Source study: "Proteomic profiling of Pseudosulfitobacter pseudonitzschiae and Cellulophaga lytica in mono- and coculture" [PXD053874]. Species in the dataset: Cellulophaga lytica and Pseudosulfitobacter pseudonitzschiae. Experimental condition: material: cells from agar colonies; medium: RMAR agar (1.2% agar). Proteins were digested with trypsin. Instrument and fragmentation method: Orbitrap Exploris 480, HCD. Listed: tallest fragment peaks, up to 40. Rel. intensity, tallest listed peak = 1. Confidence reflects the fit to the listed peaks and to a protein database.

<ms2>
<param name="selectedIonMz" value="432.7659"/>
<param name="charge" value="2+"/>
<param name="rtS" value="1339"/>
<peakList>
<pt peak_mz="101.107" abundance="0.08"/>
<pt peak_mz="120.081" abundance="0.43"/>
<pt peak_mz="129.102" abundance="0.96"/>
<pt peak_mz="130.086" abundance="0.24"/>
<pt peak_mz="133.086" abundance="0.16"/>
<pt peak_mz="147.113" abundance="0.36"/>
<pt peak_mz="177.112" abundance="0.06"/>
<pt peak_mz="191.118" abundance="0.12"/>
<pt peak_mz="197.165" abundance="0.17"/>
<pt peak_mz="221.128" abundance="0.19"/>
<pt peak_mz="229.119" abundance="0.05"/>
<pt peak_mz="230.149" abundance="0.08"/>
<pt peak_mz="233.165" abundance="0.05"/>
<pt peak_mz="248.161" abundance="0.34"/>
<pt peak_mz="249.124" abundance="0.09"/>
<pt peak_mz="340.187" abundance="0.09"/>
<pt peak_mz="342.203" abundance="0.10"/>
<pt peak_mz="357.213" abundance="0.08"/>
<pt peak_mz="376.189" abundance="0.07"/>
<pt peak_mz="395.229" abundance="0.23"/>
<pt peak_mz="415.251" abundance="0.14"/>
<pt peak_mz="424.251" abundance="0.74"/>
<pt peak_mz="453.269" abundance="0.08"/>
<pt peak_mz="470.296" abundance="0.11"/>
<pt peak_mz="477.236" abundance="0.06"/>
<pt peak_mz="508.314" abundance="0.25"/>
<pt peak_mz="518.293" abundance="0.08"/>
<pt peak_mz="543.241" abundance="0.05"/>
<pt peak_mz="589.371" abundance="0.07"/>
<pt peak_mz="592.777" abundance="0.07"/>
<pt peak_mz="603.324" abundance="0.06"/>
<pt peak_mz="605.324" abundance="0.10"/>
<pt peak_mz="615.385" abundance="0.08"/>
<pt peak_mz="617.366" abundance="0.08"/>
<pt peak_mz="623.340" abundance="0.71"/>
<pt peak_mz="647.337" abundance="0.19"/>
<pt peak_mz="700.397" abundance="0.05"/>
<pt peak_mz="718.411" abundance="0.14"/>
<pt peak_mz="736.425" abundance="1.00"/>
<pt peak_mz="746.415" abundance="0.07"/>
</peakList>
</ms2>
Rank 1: KLDIFTK (0.99)
PTMs: none; Theoretical neutral mass: 863.5117 Da; Precursor mass error: +6.5 ppm; Share of listed intensity explained: 84%; Bond coverage: 6 of 6; Source protein: N5-carboxyaminoimidazole ribonucleotide synthase (purK, F0REF8); Residues: 28-34; Protein's organism: Cellulophaga lytica; Order not shown by the fragments: none
Peak identities: 101.107 -> a1+, 120.081 -> imm F, 129.102 -> y1-H2O+, 130.086 -> y1-NH3+, 147.113 -> y1+, 221.128 -> int. FT-CO, 229.119 -> int. LD, 230.149 -> y2-H2O+, 248.161 -> y2+, 249.124 -> int. FT, 340.187 -> b3-NH3+, 342.203 -> int. LDI, 357.213 -> b3+, 376.189 -> int. DIF, 395.229 -> y3+, 424.251 -> p-NH3++, 453.269 -> b4-NH3+, 470.296 -> b4+, 477.236 -> int. DIFT, 508.314 -> y4+, 589.371 -> a5+, 605.324 -> y5-H2O+, 617.366 -> b5+, 623.340 -> y5+, 700.397 -> b6-H2O+, 718.411 -> b6+, 736.425 -> y6+